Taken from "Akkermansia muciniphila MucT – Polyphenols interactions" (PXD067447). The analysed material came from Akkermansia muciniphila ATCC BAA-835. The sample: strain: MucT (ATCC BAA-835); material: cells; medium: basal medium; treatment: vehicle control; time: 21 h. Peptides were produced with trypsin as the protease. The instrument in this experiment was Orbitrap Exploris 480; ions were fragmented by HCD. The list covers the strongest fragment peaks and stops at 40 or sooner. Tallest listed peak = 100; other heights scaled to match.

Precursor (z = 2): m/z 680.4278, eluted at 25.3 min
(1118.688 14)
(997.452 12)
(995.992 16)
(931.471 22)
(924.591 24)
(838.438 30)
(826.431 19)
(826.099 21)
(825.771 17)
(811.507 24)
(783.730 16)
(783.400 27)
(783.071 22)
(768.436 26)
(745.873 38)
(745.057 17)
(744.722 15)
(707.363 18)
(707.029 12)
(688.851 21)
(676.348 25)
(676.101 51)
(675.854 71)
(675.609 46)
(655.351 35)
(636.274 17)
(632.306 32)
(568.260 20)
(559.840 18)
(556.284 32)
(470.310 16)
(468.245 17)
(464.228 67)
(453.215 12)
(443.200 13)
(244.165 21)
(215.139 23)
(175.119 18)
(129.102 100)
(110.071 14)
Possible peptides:
1) LKGHLDLIPVVR [0.90]
Modifications: none
Formula: C63H110N18O15
Calculated monoisotopic mass: 1358.8398 Da
Precursor mass error: +0.9 ppm
Intensity explained: 11%
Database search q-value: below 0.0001
Protein match: Glycosyl transferase group 1 (Amuc_0442, B2UNG8)
Location: 204-215
Taxon: Akkermansia muciniphila
Measured neutral mass: 1358.841 Da
Order taken from the database: L1-K2, G3-H4, D6-I8, P9-V11
Annotated peaks: 110.071 imm(H), 175.119 y_1, 470.310 y_4, 559.840 y_10^2, 811.507 y_7, 924.591 y_8
Likely also present: RGDNLVIIADGKNKILYTTDGSEPK (4+), giving 244.165 y_2, 443.200 b_4, 556.284 b_5, 655.351 b_6, 768.436 b_7, 997.452 y_9